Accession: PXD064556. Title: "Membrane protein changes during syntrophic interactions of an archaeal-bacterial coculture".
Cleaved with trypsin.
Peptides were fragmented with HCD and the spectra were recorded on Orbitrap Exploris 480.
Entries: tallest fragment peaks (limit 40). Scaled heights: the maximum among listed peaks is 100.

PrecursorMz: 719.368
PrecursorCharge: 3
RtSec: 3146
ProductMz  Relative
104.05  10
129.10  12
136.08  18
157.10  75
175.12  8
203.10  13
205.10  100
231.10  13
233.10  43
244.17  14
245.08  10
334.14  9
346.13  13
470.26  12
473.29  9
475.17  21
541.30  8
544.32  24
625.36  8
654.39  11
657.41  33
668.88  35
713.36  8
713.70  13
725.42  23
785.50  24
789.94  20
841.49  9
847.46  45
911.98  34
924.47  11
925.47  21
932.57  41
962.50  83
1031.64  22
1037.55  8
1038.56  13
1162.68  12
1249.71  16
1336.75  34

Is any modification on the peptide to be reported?
No modification to report.

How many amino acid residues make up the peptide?
Its length is 19 residues.

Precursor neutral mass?
Multiplying (m/z − 1.00728) by 3 gives a neutral mass of 2155.082 Da.

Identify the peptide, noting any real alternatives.
TMTEDEISSMVFKLANAIR
Estimated confidence: 0.99

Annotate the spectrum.
175.12 = y1, 473.29 = y4, 544.32 = y5, 657.41 = y6, 785.50 = y7, 932.57 = y8, 1031.64 = y9, 1162.68 = y10, 1249.71 = y11, 625.36 = y11 2+, 1336.75 = y12, 668.88 = y12 2+, 725.42 = y13 2+, 789.94 = y14 2+, 847.46 = y15 2+, 911.98 = y16 2+, 962.50 = y17 2+, 233.10 = b2, 334.14 = b3, 205.10 = a2, 713.36 = precursor-H2O 3+, 713.70 = precursor-NH3 3+, 203.10 = internal TE-CO, 231.10 = internal TE, 245.08 = internal ED, 346.13 = internal TED, 475.17 = internal TEDE, 104.05 = imm(M)
Probably co-isolated: IPLEVEGADILYSVIAPEPK [z=3] - 244.17 = y2, 470.26 = y4, 541.30 = y5, 654.39 = y6, 924.47 = b9, 1037.55 = b10